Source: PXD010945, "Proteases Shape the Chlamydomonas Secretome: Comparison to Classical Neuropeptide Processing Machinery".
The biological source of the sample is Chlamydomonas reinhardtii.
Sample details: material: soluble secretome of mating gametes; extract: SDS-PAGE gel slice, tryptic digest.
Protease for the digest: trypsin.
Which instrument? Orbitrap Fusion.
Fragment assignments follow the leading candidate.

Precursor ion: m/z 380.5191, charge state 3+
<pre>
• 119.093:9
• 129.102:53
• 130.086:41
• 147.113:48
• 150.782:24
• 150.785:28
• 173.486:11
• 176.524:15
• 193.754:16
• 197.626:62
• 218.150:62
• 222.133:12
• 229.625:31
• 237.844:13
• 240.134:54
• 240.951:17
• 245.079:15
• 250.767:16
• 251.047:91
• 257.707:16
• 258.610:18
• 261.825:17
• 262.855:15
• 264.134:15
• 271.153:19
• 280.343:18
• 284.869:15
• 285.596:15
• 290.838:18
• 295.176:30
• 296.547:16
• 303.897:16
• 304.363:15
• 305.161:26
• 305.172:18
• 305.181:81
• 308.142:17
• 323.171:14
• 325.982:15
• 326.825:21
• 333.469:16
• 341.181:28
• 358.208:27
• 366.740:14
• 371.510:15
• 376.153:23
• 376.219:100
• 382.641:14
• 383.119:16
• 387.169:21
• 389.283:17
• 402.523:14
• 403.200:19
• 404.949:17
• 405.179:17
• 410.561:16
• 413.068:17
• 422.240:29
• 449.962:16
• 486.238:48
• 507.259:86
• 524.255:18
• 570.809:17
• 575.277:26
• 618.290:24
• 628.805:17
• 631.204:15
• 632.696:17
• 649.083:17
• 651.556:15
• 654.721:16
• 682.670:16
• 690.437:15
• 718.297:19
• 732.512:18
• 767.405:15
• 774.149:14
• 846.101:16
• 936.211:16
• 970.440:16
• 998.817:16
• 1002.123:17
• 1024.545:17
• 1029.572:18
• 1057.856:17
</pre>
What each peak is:
- 147.113: y1
- 218.150: y2
- 305.181: y3
- 376.219: y4
- 507.259: y5
- 405.179: b3
- 129.102: y1-H2O
- 130.086: y1-NH3
- 358.208: y4-H2O
- 618.290: y6-H2O
- 240.134: b2-H2O
- 341.181: b3-CH4SO
- 387.169: b3-H2O
- 486.238: b4-H2O
- 308.142: b5-H2O^2+
- 376.153: internal-M(+15.99)VE
Rank 1: EKM(+15.99)VEMASAK [almost certain]
Chemical formula: C46H82N12O17S2
From protein: ribose-5-phosphate isomerase (CHLRE_03g187450v5, A8IRQ1)
Species: Chlamydomonas reinhardtii
Observed mass: 1138.535 Da
Residues whose order the peaks leave open: E1-M3, V4-E5